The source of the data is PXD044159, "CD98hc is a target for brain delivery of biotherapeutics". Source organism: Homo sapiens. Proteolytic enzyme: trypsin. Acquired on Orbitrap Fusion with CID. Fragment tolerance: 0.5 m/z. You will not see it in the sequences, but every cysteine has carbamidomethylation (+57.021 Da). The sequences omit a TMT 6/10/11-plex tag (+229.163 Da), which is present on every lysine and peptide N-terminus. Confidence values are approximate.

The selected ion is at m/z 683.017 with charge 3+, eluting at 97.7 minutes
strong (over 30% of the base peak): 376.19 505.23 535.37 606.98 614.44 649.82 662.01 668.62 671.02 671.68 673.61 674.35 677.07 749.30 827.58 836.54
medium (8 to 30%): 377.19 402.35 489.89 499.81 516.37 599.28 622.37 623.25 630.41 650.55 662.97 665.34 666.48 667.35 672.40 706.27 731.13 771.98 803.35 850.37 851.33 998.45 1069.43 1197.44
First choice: ISEEYFAQTDEEK [almost certain, 99%]
PTMs: only the fixed ones
Calculated mass: 2046.0199 Da
Backbone bonds with an ion: 7 of 12
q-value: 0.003
Organism: Homo sapiens
Neutral mass: 2046.029 Da
Labelled peaks:
* 376.19 = y1
* 377.19 = y1 isotope
* 489.89 = y6^2
* 499.81 = b6^2
* 505.23 = y2
* 516.37 = y7-H2O^2
* 535.37 = b7^2
* 599.28 = b8^2 or y8^2
* 649.82 = b9^2
* 677.07 = parent-H2O^3
* 749.30 = y4
* 771.98 = b11^2
* 827.58 = b12-H2O^2
* 836.54 = b12^2
* 850.37 = y5
* 851.33 = b5
* 998.45 = b6
* 1069.43 = b7
* 1197.44 = b8